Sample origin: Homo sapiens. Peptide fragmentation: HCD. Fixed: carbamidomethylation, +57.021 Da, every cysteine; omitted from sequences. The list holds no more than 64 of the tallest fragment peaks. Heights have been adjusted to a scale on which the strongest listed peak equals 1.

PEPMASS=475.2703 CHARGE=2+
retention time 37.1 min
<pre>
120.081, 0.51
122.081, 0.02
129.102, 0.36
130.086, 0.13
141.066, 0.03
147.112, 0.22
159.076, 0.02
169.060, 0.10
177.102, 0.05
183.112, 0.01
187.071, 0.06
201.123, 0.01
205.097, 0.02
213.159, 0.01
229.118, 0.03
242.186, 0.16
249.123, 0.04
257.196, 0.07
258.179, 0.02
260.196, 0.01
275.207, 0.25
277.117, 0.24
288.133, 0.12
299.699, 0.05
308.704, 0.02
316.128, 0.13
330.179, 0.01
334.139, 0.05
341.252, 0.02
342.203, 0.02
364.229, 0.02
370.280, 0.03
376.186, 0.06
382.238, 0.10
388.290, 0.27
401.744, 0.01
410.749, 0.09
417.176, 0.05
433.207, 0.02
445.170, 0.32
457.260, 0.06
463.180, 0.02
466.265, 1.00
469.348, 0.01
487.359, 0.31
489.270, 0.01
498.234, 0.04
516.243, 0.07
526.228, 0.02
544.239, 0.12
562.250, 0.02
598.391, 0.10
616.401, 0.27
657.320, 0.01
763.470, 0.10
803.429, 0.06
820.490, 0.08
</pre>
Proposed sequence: EGFEVLKK
Reliability: 0.99
Mods: none | Bond coverage: 7 of 7 | Measured neutral mass: 948.526 Da | Order not fixed by the main ion series: none
Peak labels: imm(F) (120.081), y1-H2O (129.102), y1-NH3 (130.086), y1 (147.112), a2 (159.076), b2-H2O (169.060), int. GF-CO (177.102), b2 (187.071), int. EV-CO (201.123), int. GF (205.097), int. VL (213.159), int. EV (229.118), int. LK (242.186), int. FE-CO (249.123), y2-H2O (257.196), y2-NH3 (258.179), y2 (275.207), int. FE (277.117), y5-H2O 2+ (299.699), y5 2+ (308.704), b3-H2O (316.128), b3 (334.139), int. VLK (341.252), int. EVL (342.203), y3-H2O (370.280), int. FEV (376.186), y6 2+ (382.238), y3 (388.290), y7-H2O 2+ (401.744), y7 2+ (410.749), int. GFEV (433.207), b4-H2O (445.170), b4 (463.180), precursor-H2O 2+ (466.265), y4-H2O (469.348), y4 (487.359), int. FEVL (489.270), b5-H2O (544.239), b5 (562.250), y5-H2O (598.391), y5 (616.401), b6-H2O (657.320), y6 (763.470), b7 (803.429), y7 (820.490)